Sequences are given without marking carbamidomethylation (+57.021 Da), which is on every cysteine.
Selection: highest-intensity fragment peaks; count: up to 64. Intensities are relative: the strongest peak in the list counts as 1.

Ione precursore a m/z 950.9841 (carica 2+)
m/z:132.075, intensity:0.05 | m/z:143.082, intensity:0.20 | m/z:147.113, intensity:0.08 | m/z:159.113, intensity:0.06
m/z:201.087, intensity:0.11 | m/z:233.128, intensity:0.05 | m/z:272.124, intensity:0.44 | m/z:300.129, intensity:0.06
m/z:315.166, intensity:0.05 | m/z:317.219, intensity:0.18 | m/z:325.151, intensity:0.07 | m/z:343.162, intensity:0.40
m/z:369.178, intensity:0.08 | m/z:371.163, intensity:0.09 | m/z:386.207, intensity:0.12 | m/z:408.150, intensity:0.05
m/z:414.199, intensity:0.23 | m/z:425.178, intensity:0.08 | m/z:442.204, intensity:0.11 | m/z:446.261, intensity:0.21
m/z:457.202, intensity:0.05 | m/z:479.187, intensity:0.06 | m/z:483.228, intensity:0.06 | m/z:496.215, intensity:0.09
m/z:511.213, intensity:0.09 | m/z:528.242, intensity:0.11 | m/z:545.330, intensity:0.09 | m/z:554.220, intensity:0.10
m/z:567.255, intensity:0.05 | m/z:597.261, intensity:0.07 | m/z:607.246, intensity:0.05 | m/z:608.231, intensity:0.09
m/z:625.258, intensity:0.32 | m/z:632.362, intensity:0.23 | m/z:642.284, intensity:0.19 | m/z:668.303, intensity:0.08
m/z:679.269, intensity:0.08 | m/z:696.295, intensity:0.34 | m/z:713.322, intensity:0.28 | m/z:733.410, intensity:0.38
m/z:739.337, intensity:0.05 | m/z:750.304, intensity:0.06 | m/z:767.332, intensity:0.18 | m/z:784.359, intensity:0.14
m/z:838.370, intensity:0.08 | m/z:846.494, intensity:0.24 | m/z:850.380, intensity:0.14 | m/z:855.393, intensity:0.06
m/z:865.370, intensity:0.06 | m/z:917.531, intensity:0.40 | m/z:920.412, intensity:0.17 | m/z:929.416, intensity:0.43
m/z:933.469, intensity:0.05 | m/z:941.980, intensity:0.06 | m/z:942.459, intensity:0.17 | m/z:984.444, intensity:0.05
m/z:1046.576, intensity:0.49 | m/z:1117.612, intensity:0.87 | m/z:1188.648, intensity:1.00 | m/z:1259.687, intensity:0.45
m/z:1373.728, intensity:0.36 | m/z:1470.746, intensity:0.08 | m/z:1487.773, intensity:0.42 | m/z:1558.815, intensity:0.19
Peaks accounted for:
y1 147.113
y3 317.219
y4 446.261
y5 545.330
y6 632.362
y7 733.410
y8 846.494
y9 917.531
y10 1046.576
y11 1117.612
y12 1188.648
y13 1259.687
y14 1373.728
y15 1487.773
y16 1558.815
b2 143.082
b3 272.124
b4 343.162
b5 414.199
b6 528.242
b7 642.284
b8 713.322
b9 784.359
b10 855.393
b11 984.444
y15-NH3 1470.746
b4-H2O 325.151
b6-NH3 511.213
b7-NH3 625.258
b8-NH3 696.295
b9-NH3 767.332
b10-NH3 838.370
a4 315.166
precursor-H2O^2+ 941.980
int(AE) 201.087
int(ANN) 300.129
Top candidate: AAEAANNAAAEALTSVEGLK - secure
Mods: none
Formula: C79H133N23O31
Matched intensity: 78%
Source protein: Lam-2 (WBGene00276112, A0A2A6CR85)
Organism: Pristionchus pacificus

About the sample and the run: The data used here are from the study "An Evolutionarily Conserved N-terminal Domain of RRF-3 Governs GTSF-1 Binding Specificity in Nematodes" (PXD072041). The study covers Caenorhabditis briggsae and Pristionchus pacificus. The study tests whether the nematode GTSF-1 binds the RNA-dependent RNA polymerase RRF-3, rather than PIWI, across nematode species, and maps the binding domain. Immunoprecipitation with mass spectrometry of GTSF-1 from gravid adult lysates of C. briggsae and P. pacificus was compared with rabbit IgG control pull-downs or gtsf-1 deletion animals, with 4 biological replicates. Sample details: material: whole animals (gravid adults); genotype: wild type; treatment: IgG control (rabbit IgG); time: adult; extract: immunoprecipitation. The digesting enzyme was trypsin. Data were collected with HCD fragmentation on Q Exactive Plus.